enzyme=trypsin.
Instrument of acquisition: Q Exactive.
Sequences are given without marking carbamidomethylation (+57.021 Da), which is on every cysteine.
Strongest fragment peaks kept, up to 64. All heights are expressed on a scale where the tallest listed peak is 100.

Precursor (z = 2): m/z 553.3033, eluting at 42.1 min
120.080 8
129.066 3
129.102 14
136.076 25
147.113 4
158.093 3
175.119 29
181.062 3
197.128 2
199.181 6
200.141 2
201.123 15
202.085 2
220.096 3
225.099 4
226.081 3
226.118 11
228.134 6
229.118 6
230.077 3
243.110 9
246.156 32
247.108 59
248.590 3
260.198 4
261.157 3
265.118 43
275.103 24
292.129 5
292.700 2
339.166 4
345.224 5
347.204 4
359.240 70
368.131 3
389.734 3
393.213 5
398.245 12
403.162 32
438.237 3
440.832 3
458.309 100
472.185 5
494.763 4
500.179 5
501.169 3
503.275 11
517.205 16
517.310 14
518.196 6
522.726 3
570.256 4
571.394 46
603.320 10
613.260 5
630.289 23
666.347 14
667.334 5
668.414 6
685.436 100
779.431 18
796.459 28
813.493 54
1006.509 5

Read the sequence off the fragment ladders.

Precursor m/z = 553.3033, charge = 2+, neutral mass = 1104.592 Da.

y-ion series, C-terminus onward, starting at 19.018 (water plus a proton):
y1 175.119: +156.101 = R
y2 246.156: +71.037 = A
y3 359.240: +113.084 = L/I
y4 458.309: +99.069 = V
y5 571.394: +113.085 = L/I
y6 685.436: +114.042 = N
y7 813.493: +128.057 = Q
Difference between MH+ and the last y ion: 292.11 = a gap (could be E + Y, in either order)

Together the steps give <gap 292.11>QNLVLAR, with each open stretch written as its mass. Leu and Ile weigh the same, so both are written L.

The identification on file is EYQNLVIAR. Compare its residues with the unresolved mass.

EY accounts for the 292.11 gap (calc. 292.106).
Peptide mass: 1104.593 Da (calculated).

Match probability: 0.99
Explained peaks: 458.309 y(4)+; 685.436 y(6)+; 359.240 y(3)+; 813.493 y(7)+; 571.394 y(5)+; 265.118 a(2)+; 403.162 b(3)-H2O+; 246.156 y(2)+; 175.119 y(1)+; 136.076 Imm-Y; 275.103 b(2)-H2O+; 630.289 b(5)-H2O+; 517.205 b(4)-H2O+; 243.110 int(QN); 228.134 int(NL); 668.414 y(6)-NH3+; 292.129 int(YQ); 158.093 y(1)-NH3+; 200.141 int(NL-CO)